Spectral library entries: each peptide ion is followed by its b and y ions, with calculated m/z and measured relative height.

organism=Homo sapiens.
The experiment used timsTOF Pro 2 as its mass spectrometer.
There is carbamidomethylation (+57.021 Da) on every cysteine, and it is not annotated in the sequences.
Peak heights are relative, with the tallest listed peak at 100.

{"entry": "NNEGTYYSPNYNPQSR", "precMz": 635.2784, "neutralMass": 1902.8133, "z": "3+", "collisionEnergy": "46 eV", "MZ": [1225.560, 1062.496, 975.464, 878.411, 838.371, 764.369, 601.305, 516.205, 488.236, 487.262, 415.157, 390.210, 358.136, 262.151], "rel": [39, 24, 53, 50, 54, 48, 86, 32, 100, 82, 46, 67, 71, 38], "assignment": ["y10", "y9", "y8", "y7", "y14++", "y6", "y5", "b5", "y8++", "y4", "b4", "y3", "b3", "y2"]}

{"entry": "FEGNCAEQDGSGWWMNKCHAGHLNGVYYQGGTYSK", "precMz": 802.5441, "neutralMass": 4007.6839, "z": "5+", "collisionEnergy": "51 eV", "MZ": [1665.728, 1643.781, 1479.664, 1449.701, 1336.617, 1252.453, 1222.574, 1195.432, 1165.552, 1127.526, 1108.400, 1066.484, 1006.458, 999.399, 903.421, 740.357, 725.354, 679.250, 668.812, 612.299, 608.213, 555.277], "rel": [27, 7, 16, 40, 34, 32, 100, 24, 37, 21, 21, 56, 36, 19, 78, 38, 40, 99, 81, 71, 53, 52], "assignment": ["y29++", "y15", "y26++", "y13", "y12", "b12", "y11", "b11", "y10", "y20++", "b10", "y9", "y18++", "b17++", "y8", "y7", "y13++", "b6", "y12++", "y6", "b5", "y5"]}

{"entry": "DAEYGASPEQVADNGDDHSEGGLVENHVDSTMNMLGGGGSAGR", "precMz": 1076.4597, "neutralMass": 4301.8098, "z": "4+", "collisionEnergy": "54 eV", "MZ": [1628.205, 1509.678, 1428.617, 1410.610, 1333.554, 1295.583, 1285.080, 1216.550, 1208.551, 1157.970, 1108.513, 1107.503, 1048.422, 976.463, 920.363, 880.894, 862.420, 791.321, 755.343, 731.379, 694.268, 648.295, 618.295], "rel": [59, 27, 52, 54, 61, 28, 73, 61, 27, 81, 63, 24, 28, 84, 78, 46, 37, 28, 98, 81, 53, 52, 100], "assignment": ["y33++", "y16", "y29++", "y15", "b13", "y14", "y26++", "y25++", "y13", "b23++", "y23++", "y12", "b10", "y11", "b9", "y18++", "y10", "b8", "y16++", "y9", "b7", "y14++", "y8"]}

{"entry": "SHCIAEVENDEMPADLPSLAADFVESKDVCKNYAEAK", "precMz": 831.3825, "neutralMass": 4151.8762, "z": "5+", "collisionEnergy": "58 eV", "MZ": [1415.557, 1414.623, 1325.652, 1306.586, 1285.626, 1284.516], "rel": [53, 100, 43, 27, 47, 67], "assignment": ["b12", "b26++", "y11", "b24++", "y23++", "b11"]}